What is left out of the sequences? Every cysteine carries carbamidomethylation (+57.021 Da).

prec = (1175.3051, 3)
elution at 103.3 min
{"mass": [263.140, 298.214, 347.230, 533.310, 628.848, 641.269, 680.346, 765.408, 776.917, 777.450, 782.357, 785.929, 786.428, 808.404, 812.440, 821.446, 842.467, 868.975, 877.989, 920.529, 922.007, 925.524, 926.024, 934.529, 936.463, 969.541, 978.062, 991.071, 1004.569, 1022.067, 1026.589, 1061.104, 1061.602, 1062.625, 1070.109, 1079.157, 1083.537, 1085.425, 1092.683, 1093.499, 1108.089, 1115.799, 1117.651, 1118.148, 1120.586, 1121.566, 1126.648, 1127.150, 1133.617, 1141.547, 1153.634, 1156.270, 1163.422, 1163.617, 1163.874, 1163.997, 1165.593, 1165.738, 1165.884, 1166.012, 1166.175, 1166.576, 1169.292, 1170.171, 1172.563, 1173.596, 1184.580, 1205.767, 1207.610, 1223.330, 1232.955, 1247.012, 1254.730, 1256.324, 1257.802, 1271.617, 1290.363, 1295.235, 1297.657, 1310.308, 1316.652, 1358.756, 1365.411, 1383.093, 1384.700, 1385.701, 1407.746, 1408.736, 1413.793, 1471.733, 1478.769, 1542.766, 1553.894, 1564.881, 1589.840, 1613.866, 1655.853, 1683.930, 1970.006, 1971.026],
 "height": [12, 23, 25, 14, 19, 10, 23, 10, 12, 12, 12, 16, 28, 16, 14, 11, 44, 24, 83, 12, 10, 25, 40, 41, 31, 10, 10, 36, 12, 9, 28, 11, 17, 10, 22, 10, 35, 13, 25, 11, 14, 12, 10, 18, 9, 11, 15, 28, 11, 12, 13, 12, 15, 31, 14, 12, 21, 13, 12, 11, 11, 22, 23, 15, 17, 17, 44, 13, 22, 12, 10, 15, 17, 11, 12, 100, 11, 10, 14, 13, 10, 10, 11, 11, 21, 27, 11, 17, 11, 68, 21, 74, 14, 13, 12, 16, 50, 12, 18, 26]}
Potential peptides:
1) IIAPPERKYSVWIGGSILASLSTFQQM[Oxidation]WISK isolated at M+1 | high
PTMs: oxidation on M27
Calculated mass: 3521.8745 Da
Observed mass: 3522.893 Da (M+1 peak)
Fragment matches: b3 = 298.214 | y3 = 347.230 | y4 = 533.310 | y5 = 680.346 | y6 = 808.404 | b16-H2O(2+) = 868.975 | b16(2+) = 877.989 | b17-H2O(2+) = 925.524 | b17-NH3(2+) = 926.024 | b17(2+) = 934.529 | y7 = 936.463 | b18(2+) = 991.071 | b19(2+) = 1026.589 | b20-H2O(2+) = 1061.104 | b20-NH3(2+) = 1061.602 | b20(2+) = 1070.109 | y8 = 1083.537 | b21-H2O(2+) = 1117.651 | b21-H2O(2+) iso1 = 1118.148 | y9-CH4SO = 1120.586 | b21(2+) = 1126.648 | b21(2+) iso1 = 1127.150 | precursor-CH4SO(3+) = 1153.634 | y9-H2O = 1166.576 | precursor-NH3(3+) = 1169.292 | b22(2+) = 1170.171 | y9 = 1184.580 | y10-CH4SO = 1207.610 | b11 = 1254.730 | y10 = 1271.617 | y11 = 1384.700 | y11 iso1 = 1385.701 | y12 = 1471.733 | y13-CH4SO = 1478.769 | y13 = 1542.766 | b13 = 1553.894 | y14 = 1655.853 | y18 = 1970.006

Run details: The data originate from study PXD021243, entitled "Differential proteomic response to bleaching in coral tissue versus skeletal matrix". The sample: organism: Montipora capitata; material: skeletal matrix; treatment: non-bleached. The sample was digested using trypsin. Acquisition: HCD on Q Exactive.